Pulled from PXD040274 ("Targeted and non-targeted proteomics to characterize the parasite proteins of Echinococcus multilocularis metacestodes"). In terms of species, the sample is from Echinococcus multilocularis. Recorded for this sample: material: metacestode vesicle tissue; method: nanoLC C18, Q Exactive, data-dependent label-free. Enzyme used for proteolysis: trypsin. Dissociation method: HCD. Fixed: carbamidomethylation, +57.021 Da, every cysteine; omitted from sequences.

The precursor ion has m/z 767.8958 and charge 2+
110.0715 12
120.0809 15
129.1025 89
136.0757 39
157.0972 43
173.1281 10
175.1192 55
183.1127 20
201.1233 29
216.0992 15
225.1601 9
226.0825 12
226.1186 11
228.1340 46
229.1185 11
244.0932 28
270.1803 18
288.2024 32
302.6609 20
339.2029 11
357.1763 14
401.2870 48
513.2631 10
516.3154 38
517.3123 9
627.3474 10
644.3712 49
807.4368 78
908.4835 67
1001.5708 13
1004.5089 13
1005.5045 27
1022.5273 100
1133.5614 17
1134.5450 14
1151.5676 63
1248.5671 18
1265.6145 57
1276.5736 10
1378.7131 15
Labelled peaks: y(1)+ (175.12), y(2)+ (288.20), y(3)+ (401.29), y(4)+ (516.32), y(5)+ (644.37), y(6)+ (807.44), y(7)+ (908.48), y(8)+ (1022.53), y(9)+ (1151.57), y(10)+ (1265.61), b(2)+ (157.10), b(3)+ (270.18), b(5)+ (513.26), y(5)-NH3+ (627.35), y(8)-H2O+ (1004.51), y(8)-NH3+ (1005.50), y(9)-H2O+ (1133.56), y(9)-NH3+ (1134.55), a(2)+ (129.10), internal DI-CO (201.12), internal NT (216.10), internal NE-H2O (226.08), internal LN (228.13), internal DI (229.12), internal NE (244.09), internal LNE (357.18), immonium Y (136.08)
Candidate: GVLNENTYQDIIR
Confidence: 0.99
PTMs: none | Formula: C66H107N19O23 | Calculated monoisotopic mass: 1533.7787 Da | Mass error: -1.1 ppm | Matched intensity: 85% | Bonds covered: 11 of 12 | Protein match: Serine/threonine protein phosphatase 2A regulatory subunit (EmuJ_000253800, A0A087W246) | Protein's organism: Echinococcus multilocularis | Precursor neutral mass: 1533.777 Da